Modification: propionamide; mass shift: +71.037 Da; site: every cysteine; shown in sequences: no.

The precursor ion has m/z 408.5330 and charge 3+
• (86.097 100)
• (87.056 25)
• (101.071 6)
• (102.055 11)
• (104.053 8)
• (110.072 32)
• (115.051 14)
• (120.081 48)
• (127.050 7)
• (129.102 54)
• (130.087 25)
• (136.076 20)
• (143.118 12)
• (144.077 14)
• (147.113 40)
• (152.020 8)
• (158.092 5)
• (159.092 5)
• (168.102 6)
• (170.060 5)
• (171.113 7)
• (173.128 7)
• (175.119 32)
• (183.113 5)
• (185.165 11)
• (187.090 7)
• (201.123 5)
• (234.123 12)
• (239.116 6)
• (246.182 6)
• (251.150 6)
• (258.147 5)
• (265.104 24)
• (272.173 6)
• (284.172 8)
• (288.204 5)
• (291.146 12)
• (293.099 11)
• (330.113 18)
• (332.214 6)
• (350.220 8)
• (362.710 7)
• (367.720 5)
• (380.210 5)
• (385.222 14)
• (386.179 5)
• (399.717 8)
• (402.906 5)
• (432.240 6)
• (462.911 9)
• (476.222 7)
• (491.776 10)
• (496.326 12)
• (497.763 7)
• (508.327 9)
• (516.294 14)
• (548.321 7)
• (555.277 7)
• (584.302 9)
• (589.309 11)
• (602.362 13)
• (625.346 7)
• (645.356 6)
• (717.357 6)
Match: GGDMEHTHLVK (firm, 99%)
Modifications: none
Elemental formula: C51H82N16O17S
Theoretical neutral mass: 1222.5765 Da
Explained intensity: 43%
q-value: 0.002
Species: Homo sapiens
Precursor neutral mass: 1222.577 Da
Specificity: one end was not made by the enzyme
Ion assignments: immonium L/I at 86.097 | y1-H2O+ at 129.102 | y1+ at 147.113 | immonium H at 110.072 | y1-NH3+ at 130.087 | a2+ at 87.056 | b2+ at 115.051 | y4+ at 496.326 | immonium E at 102.055 | immonium M at 104.053 | int. HLV at 350.220 | y8++ at 497.763 | y9++ at 555.277 | y7++ at 432.240 | y2+ at 246.182 | y6++ at 367.720

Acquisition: The sample under study is from Homo sapiens. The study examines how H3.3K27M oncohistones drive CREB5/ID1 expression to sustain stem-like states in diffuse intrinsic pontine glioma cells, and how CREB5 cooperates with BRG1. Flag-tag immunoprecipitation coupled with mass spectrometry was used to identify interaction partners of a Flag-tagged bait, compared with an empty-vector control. Whole-cell lysates of DIPG cells immunoprecipitated with anti-Flag affinity gel, eluates run on SDS-PAGE, Coomassie-stained bands excised, in-gel digested and analysed by LC-MS/MS on a Q Exactive HF; database search against human UniProt at 1% FDR. Conditions of this sample: material: anti-Flag immunoprecipitate from whole-cell lysate; extract: Flag affinity pull-down, SDS-PAGE gel bands. Proteins were digested with trypsin. MS instrument: Q Exactive HF | fragmentation: HCD.